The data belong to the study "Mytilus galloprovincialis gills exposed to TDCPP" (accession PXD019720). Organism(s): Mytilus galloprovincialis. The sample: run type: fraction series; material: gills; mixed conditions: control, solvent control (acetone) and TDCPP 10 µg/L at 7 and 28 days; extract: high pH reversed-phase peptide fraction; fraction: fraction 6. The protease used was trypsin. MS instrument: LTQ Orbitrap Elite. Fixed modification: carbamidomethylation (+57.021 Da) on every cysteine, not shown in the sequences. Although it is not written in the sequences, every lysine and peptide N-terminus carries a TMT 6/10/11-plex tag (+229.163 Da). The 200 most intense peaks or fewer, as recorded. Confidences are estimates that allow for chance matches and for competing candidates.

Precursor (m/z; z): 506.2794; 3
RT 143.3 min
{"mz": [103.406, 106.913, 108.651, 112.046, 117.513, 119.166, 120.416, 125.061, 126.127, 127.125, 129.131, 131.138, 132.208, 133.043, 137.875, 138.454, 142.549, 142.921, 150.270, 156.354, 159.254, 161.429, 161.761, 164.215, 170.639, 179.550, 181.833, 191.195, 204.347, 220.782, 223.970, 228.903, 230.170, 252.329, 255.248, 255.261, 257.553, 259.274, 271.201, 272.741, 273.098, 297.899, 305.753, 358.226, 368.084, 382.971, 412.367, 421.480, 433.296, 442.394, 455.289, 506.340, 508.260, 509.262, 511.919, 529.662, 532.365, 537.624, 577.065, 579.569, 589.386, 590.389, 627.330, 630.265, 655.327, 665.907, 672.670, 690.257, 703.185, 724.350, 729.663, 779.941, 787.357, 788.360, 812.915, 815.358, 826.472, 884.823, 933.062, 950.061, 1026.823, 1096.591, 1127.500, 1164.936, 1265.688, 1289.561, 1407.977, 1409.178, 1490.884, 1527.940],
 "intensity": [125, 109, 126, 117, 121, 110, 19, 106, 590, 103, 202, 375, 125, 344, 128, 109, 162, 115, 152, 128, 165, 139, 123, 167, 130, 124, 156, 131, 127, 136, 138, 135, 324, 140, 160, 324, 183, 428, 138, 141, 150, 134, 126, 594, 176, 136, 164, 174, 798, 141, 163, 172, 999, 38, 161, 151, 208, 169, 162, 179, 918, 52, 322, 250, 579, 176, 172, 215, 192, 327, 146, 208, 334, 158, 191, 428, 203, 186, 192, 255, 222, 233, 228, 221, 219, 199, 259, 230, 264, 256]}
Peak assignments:
* 433.296 = y_2 +GK
* 532.365 = y_3 +V
* 589.386 = y_4 +G
* 508.260 = b_2 +DY
* 655.327 = b_3 +F
* 815.358 = b_4 +C
* 627.330 = a_3
* 133.043 = C(cam) immonium
* 230.170 = tag ion
* 126.127 = tag reporter
* 127.125 = tag reporter
* 129.131 = tag reporter
* 131.138 = tag reporter
* 509.262 = b_2 isotope
* 590.389 = y_4 isotope
Call: DYFCIGVGK (prob. 0.99)
Modifications: only the fixed ones
Chemical formula: C64[13C]8H111N13[15N]2O18S
Explained intensity: 32%
Cleavages seen: 6 of 8
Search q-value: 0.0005
Precursor neutral mass: 1515.816 Da
Order not fixed by the main ion series: D1-Y2, G8-K9